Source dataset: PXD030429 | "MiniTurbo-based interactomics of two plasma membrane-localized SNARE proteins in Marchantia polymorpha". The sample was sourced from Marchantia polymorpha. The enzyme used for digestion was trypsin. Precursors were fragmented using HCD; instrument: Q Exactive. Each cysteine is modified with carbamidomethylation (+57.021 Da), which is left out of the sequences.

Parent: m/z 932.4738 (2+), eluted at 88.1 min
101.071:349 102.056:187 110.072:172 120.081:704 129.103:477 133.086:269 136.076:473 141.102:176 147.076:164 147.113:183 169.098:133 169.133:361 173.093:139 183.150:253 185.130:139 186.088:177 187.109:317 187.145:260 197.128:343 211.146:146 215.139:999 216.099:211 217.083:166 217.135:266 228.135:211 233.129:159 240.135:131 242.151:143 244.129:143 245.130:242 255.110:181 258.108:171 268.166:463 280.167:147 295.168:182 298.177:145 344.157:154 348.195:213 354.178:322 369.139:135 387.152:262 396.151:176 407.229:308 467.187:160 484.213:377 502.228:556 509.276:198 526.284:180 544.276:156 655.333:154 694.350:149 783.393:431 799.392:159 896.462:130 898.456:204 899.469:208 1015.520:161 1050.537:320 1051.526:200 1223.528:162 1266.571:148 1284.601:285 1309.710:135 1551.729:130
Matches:
- QSQSAPLSVEEQIATIY (0.65)
- other (0.35)
Fragment ions:
mz,ion
101.071,a1
102.056,immonium E
136.076,immonium Y
216.099,b2
280.167,int(PLS-H2O)
295.168,y2
298.177,int(PLS)
344.157,b3
369.139,int(EEQ-H2O)
387.152,int(EEQ)
484.213,b5-H2O
502.228,b5
526.284,int(PLSVE)
655.333,int(PLSVEE)
694.350,b7-H2O
799.392,b8
898.456,b9
1266.571,b12-H2O
1284.601,b12